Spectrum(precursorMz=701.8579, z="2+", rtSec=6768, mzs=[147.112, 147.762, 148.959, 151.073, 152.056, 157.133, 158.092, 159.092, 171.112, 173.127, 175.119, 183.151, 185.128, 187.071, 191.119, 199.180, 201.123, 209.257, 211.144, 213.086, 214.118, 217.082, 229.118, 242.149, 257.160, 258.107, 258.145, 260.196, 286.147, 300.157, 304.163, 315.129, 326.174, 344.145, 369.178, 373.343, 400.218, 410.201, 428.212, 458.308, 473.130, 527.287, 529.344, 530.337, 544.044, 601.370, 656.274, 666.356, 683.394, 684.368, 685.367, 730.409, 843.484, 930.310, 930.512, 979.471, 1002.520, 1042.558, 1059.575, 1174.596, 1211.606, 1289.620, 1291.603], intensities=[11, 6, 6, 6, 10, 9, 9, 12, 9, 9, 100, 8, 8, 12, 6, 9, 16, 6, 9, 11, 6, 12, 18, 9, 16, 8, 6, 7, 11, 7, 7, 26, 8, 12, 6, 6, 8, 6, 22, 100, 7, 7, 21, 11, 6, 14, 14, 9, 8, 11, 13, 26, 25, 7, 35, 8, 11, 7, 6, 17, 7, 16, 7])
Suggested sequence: LDDESLEALLER (confidence 0.99)
Mods: none
Error: +1.8 ppm
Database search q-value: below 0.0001
From protein: YcaO domain-containing protein (Rmet_4822, Q1LDU2)
Species: Cupriavidus metallidurans
Residues whose order the peaks leave open: none
Peak annotations:
ion	m/z
y1+	175.119
y2+	304.163
y4+	530.337
y5+	601.370
y6+	730.409
y7+	843.484
y8+	930.512
y9+	1059.575
y10+	1174.596
y11+	1289.620
b2+	229.118
b3+	344.145
y1-NH3+	158.092
y2-H2O+	286.147
y3-NH3+	400.218
y9-NH3+	1042.558
a2+	201.123

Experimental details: This sample is of Cupriavidus metallidurans CH34 origin. Sample details: medium: Tris-buffered mineral salt medium with sodium gluconate. The peptides result from digestion with trypsin. Setup: Orbitrap Exploris 480, HCD.